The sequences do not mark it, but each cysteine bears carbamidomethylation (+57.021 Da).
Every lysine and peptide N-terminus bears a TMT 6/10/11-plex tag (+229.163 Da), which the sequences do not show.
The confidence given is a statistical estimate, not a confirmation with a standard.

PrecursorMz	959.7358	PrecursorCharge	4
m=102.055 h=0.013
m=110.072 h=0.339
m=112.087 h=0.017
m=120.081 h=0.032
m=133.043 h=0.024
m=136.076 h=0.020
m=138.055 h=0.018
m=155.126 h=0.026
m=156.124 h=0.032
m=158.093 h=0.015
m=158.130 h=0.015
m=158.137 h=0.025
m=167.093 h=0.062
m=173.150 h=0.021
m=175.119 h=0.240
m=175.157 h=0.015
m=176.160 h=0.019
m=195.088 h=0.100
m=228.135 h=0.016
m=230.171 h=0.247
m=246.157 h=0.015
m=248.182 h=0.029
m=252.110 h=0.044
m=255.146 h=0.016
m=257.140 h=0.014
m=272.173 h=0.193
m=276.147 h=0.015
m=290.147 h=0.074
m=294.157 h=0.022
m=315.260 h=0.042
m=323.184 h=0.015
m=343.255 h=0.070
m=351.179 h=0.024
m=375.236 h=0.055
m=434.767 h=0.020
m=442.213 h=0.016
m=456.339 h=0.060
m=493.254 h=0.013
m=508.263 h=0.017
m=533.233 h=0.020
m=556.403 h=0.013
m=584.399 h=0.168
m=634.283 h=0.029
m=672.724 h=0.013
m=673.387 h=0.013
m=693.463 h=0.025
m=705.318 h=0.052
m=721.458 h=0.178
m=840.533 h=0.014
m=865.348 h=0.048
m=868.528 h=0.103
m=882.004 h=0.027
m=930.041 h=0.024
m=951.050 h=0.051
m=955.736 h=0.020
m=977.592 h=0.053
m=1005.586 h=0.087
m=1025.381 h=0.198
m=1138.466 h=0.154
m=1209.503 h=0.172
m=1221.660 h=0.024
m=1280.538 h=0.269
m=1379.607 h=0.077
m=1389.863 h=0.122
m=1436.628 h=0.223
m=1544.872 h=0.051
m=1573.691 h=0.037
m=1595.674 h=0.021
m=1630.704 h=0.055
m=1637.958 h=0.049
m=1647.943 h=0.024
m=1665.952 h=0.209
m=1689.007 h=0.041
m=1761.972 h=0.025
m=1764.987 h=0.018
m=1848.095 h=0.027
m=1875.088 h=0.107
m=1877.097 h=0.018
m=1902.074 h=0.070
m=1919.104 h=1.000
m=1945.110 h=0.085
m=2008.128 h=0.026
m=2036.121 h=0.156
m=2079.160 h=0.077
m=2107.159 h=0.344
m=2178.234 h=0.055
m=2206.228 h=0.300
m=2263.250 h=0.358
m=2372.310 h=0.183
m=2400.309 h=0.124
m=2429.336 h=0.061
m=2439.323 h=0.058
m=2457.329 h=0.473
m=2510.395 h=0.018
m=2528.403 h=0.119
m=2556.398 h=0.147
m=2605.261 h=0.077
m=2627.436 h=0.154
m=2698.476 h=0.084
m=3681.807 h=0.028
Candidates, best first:
* ILQHFHSESKPICAVGHGVAALCCATNEDR, probability 99%
Modified residues: only the fixed ones
Chemical formula: C158[13C]8H265N47[15N]2O49S3
Monoisotopic mass: 3834.9122 Da
Bonds covered: 25 of 29
Source protein: Glutamine amidotransferase-like class 1 domain-containing protein 1 (GATD1, Q8NB37)
Taxon: Homo sapiens
Precursor neutral mass: 3834.914 Da
Fragment assignments: 2457.329 [b18], 2263.250 [b16], 2107.159 [b14], 110.072 [Imm-H], 2206.228 [b15], 1280.538 [y11], 230.171 [tag ion], 175.119 [y1], 1436.628 [y13], 1665.952 [b10], 1025.381 [y8], 2372.310 [a17], 721.458 [b4], 1209.503 [y10], 584.399 [b3], 2036.121 [b13], 2627.436 [b20], 1138.466 [y9], 2556.398 [b19], 2400.309 [b17], 2528.403 [a19], 868.528 [b5], 195.088 [internal GH], 1005.586 [b6], 2698.476 [b21], 1379.607 [y12], 2079.160 [a14], 290.147 [y2], 343.255 [b1], 167.093 [internal GH-CO], 2429.336 [a18], 456.339 [b2], 2439.323 [b18-H2O], 1630.704 [y15], 2178.234 [a15], 977.592 [a6], 705.318 [y6], 1637.958 [a10], 865.348 [y7], 252.110 [internal GHG], 315.260 [a1], 1573.691 [y14], 120.081 [Imm-F], 634.283 [y5], 882.004 [b11^2+], 2008.128 [a13], 693.463 [a4], 1647.943 [b10-H2O], 133.043 [Imm-C(cam)], 351.179 [internal VGHG], 930.041 [b12-NH3^2+], 1221.660 [b8], 294.157 [internal VGH], 533.233 [y4], 434.767 [b5^2+], 112.087 [Imm-R-NH3], 228.135 [internal AVG], 442.213 [internal PICA], 158.093 [y1-NH3], 840.533 [a5], 556.403 [a3], 102.055 [Imm-E]

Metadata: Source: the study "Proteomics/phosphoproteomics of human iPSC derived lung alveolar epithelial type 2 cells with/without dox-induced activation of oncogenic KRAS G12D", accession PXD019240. Source organism: Homo sapiens. Conditions of this sample: strain: iPSC line with NKX2-1 GFP and SFTPC tdTomato reporters; material: iPSC-derived alveolar epithelial type 2 cells; genotype: doxycycline-inducible KRAS G12D in AAVS1; extract: whole proteome; tmt mix: doxycycline vs vehicle. Digestion was done with trypsin. Mass spectrometer: Q Exactive HF-X. Where isotope peaks gave a fragment's charge, it was converted to its singly charged m/z.